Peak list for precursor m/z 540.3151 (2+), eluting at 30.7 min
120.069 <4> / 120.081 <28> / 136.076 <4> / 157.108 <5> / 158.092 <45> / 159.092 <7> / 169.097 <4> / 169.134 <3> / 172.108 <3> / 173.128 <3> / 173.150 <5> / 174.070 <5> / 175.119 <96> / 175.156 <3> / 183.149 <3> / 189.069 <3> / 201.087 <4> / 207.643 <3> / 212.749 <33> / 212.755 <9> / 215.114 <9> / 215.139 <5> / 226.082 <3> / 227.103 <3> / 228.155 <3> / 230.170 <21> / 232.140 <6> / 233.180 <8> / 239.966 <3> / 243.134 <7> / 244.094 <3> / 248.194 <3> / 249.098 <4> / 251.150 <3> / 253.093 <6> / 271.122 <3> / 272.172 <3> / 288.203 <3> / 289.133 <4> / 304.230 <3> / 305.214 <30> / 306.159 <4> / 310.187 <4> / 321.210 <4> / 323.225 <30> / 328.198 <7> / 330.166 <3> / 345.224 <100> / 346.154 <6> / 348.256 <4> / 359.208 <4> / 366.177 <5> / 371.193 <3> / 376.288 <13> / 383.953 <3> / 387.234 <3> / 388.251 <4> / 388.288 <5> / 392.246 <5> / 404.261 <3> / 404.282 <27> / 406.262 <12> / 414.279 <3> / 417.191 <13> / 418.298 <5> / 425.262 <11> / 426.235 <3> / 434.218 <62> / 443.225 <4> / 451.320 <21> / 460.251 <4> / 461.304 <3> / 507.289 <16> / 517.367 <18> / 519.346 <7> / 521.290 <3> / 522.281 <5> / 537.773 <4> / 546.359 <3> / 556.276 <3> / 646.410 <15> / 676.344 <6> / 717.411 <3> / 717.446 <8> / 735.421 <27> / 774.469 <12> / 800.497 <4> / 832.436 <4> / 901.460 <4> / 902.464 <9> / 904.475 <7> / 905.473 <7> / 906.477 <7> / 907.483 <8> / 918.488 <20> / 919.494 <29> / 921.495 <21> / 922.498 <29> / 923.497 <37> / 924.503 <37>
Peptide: (tmtpro)-VLEAGMR
Confidence: 98%
Lower-ranked matches: none in contention
PTMs: a TMTpro tag on the N-terminus
Molecular formula: C40[13C]7H83N11[15N]2O13S
Calculated mass: 1078.6130 Da
Precursor mass error: +2.5 ppm
Matched intensity: 33%
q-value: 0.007
Protein match: Protein deacetylase HDAC6 (Hdac6, A0A8I6GM68)
Position in protein: 904-910
Order not fixed by the main ion series: none
Annotated peaks:
* 157.108 = y1-H2O
* 158.092 = y1-NH3
* 175.119 = y1
* 289.133 = y2-NH3
* 305.214 = tag ion
* 306.159 = y2
* 330.166 = y6-NH3²⁺
* 346.154 = y3-NH3
* 371.193 = int. LEAG
* 376.288 = a1
* 404.282 = b1
* 417.191 = y4-NH3
* 434.218 = y4
* 517.367 = b2
* 646.410 = b3
* 676.344 = y6
* 717.446 = b4
* 774.469 = b5

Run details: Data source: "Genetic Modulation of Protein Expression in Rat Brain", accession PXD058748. Organism: Rattus norvegicus. Experimental condition: material: whole brain. Protease used: trypsin. MS instrument: Orbitrap Fusion | fragmentation: HCD.